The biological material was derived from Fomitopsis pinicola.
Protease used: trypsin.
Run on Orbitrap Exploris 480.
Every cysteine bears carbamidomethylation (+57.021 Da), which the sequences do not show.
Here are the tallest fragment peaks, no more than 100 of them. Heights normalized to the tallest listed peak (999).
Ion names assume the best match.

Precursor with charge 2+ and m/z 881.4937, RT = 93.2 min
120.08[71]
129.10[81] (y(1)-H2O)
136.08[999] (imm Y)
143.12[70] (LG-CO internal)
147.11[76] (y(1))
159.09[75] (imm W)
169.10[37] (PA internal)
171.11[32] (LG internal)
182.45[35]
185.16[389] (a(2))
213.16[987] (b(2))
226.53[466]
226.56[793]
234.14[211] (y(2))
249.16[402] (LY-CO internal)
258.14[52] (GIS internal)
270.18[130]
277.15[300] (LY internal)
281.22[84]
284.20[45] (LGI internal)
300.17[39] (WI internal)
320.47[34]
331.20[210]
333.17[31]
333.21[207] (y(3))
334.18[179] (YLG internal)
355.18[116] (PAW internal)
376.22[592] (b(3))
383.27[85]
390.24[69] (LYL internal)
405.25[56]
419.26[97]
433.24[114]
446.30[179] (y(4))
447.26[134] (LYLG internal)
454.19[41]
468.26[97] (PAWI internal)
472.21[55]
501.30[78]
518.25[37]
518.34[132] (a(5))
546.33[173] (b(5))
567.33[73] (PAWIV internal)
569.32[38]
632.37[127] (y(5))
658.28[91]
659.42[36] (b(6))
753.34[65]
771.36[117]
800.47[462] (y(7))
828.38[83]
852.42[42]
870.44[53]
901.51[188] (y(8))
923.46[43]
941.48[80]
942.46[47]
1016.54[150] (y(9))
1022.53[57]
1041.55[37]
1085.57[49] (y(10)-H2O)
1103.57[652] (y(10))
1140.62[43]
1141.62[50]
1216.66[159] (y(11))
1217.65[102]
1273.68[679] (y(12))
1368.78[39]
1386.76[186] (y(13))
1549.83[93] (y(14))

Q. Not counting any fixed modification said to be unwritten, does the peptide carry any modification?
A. No, none.

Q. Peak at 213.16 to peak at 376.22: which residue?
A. For a gap of 163.06, the match is tyrosine (Y), with residue mass 163.06.

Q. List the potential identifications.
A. VLYLGISDTPAWIVSK (confidence 99%)

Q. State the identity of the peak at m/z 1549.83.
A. The identity of the m/z 1549.83 peak is y(14): the last 14 residues (YLGISDTPAWIVSK), charge 1+.